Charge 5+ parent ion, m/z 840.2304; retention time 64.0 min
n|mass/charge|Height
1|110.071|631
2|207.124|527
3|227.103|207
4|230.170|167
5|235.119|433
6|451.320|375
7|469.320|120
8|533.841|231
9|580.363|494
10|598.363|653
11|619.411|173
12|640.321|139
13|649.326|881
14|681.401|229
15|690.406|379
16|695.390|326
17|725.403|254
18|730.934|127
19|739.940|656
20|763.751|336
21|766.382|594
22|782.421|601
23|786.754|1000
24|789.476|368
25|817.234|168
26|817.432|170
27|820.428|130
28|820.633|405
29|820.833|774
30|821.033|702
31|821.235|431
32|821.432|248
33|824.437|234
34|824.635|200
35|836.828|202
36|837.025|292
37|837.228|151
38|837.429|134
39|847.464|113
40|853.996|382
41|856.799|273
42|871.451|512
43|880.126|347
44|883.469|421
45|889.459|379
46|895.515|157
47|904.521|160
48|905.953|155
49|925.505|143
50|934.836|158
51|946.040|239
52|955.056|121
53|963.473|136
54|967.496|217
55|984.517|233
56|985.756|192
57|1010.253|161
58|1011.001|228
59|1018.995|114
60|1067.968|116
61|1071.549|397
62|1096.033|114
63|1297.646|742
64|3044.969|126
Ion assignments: 451.320 = y1 +K[+304.2071]; 580.363 = y2 +E; 695.390 = y3 +D; 782.421 = y4 +S; 883.469 = y5 +T; 984.517 = y6 +T; 1071.549 = y7 +S; 1297.646 = y9 +PE; 649.326 = y9^2; 766.382 = y11^2 +PH; 871.451 = y13^2 +PL; 469.320 = b3^2 +[+304.2071]-SK[+304.2071]I; 533.841 = b4^2 +E; 598.363 = b5^2 +E; 690.406 = b7^2 +PS; 739.940 = b8^2 +V; 789.476 = b9^2 +V; 853.996 = b10^2 +E; 904.521 = b11^2 +T; 725.403 = b14^3 +THQ; 763.751 = b15^3 +D; 889.459 = b18^3 +S[+79.9663]PL; 967.496 = b20^3 +PH; 640.321 = y9-H2O^2; 905.953 = y14-H3PO4^2; 963.473 = y15-H3PO4^2; 1096.033 = y17-H3PO4^2; 681.401 = b7-H2O^2; 730.934 = b8-H2O^2; 895.515 = b11-H2O^2; 946.040 = b12-H2O^2; 820.633 = precursor-H3PO4^5; 836.828 = precursor-NH3^5; 207.124 = int PH-CO; 227.103 = int EP; 235.119 = int PH; 110.071 = imm(H); 820.833 = precursor-H3PO4^5 isotope; 821.033 = precursor-H3PO4^5 2nd isotope; 821.235 = precursor-H3PO4^5 3rd isotope; 837.025 = precursor-NH3^5 isotope; 837.228 = precursor-NH3^5 2nd isotope; 837.429 = precursor-NH3^5 3rd isotope
Best match: [+304.2071]-SK[+304.2071]IEEPSVVETTHQDS[+79.9663]PLPHPESTTSDEK[+304.2071]
Confidence: 0.99
Elemental formula: C159[13C]21H290N39[15N]6O66P; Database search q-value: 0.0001; Neutral mass: 4196.116 Da

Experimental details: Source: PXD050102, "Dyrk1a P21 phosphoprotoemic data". Species: Mus musculus. Experimental condition: material: whole brain; time: postnatal day 21; extract: phosphopeptide immunoaffinity enrichment. Cleavage enzyme: trypsin. Instrument and fragmentation method: Orbitrap Fusion, HCD.